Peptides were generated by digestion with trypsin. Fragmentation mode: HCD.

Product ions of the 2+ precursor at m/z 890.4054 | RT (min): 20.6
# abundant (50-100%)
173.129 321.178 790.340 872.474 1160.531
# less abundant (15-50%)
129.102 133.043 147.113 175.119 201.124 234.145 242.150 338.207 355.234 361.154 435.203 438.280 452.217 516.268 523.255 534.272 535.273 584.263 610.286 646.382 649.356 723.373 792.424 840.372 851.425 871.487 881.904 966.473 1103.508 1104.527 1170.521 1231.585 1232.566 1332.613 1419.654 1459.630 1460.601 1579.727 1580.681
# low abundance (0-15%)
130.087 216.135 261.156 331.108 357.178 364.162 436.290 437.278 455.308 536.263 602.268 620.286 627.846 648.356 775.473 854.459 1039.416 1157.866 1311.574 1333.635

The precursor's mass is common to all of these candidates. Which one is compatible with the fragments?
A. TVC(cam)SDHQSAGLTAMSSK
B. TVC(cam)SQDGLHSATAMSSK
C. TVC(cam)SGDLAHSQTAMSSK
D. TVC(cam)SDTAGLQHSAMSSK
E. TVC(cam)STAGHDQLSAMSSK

TVC(cam)STAGHDQLSAMSSK (E).

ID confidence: 0.99
Fragment assignments: 147.113 y1, 234.145 y2, 321.178 y3, 452.217 y4, 523.255 y5, 610.286 y6, 723.373 y7, 851.425 y8, 1103.508 y10, 1160.531 y11, 1231.585 y12, 1332.613 y13, 1419.654 y14, 790.340 y15 2+, 201.124 b2, 361.154 b3, 1170.521 b11, 1459.630 b14, 129.102 y1-H2O, 130.087 y1-NH3, 216.135 y2-H2O, 1039.416 b10-H2O, 1311.574 b13-NH3, 173.129 a2, 242.150 int(QL), 357.178 int(DQL), 133.043 imm. C(cam)